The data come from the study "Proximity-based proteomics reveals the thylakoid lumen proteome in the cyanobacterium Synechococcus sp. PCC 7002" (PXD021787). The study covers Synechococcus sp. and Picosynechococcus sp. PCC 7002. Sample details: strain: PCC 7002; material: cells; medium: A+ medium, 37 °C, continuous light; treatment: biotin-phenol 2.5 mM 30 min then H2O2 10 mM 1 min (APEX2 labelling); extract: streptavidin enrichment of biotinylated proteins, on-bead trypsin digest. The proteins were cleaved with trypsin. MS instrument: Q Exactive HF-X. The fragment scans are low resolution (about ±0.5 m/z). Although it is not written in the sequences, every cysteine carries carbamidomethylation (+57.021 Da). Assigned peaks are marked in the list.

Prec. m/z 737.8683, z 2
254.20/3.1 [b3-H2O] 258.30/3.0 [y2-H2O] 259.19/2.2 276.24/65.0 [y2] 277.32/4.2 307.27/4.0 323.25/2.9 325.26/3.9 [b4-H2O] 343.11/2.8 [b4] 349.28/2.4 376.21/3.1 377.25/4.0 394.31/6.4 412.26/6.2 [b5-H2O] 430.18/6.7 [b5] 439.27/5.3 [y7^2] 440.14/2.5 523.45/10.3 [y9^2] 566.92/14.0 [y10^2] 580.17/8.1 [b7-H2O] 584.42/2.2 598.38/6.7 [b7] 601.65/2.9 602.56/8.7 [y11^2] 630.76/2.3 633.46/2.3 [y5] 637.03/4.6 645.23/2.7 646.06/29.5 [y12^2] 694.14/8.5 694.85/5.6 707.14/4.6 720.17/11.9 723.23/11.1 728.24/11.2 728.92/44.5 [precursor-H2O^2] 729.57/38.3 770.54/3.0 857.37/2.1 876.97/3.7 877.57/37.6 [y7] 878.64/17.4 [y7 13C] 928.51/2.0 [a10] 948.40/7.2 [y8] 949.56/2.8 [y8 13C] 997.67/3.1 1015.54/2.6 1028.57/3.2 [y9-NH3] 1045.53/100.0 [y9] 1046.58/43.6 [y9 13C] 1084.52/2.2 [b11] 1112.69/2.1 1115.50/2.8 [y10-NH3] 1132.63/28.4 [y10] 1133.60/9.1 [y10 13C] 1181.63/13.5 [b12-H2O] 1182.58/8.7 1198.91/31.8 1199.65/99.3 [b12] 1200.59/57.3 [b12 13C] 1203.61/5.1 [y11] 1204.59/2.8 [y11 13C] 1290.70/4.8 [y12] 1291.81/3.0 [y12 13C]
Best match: SPSASPAPFNKDTR, probability 99%
Molecular formula: C63H99N19O22 | Monoisotopic mass: 1473.7212 Da | Intensity explained: 77% | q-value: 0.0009 | Neutral mass: 1473.722 Da | Residues the ladder does not order: S1-P2, P8-F9, N10-K11, T13-R14